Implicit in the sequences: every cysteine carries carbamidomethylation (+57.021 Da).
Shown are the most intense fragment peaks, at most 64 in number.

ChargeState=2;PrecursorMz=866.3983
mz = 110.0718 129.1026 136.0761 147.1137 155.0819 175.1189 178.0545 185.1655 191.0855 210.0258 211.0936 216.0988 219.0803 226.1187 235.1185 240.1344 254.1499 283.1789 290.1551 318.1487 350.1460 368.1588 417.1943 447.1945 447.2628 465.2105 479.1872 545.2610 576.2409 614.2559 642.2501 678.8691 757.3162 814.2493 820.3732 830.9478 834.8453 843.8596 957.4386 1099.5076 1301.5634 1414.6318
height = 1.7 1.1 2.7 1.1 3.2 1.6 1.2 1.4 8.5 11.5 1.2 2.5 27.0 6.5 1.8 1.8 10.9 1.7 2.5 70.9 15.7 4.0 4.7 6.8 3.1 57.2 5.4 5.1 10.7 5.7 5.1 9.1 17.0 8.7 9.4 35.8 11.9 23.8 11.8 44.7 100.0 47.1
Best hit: M[Oxidation]AVLSDTLQYEPDHP, probability 0.99
Calculated mass: 1730.7822 Da; Intensity explained: 65%; Bond coverage: 7 of 14; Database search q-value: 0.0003; Protein's organism: Chlamydomonas reinhardtii; Residues the ladder does not order: M1-A2, S5-D6, T7-Q9, Y10-E11, D13-P15
Peak identities:
* 110.0718 = H immonium
* 136.0761 = Y immonium
* 155.0819 = b2-CH4SO
* 191.0855 = a2
* 219.0803 = b2
* 235.1185 = y2-H2O
* 254.1499 = b3-CH4SO
* 290.1551 = a3
* 318.1487 = b3
* 350.1460 = y3-H2O
* 368.1588 = y3
* 447.1945 = y4-H2O
* 465.2105 = y4
* 479.1872 = int. EPDH
* 576.2409 = y5-H2O
* 757.3162 = y6
* 1099.5076 = y9
* 1301.5634 = y11

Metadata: Sample from Chlamydomonas reinhardtii. Experimental condition: material: isolated lipid droplets; treatment: nitrogen starvation; genotype: wild type. The enzyme used for digestion was trypsin. Instrument for these spectra: Q Exactive HF.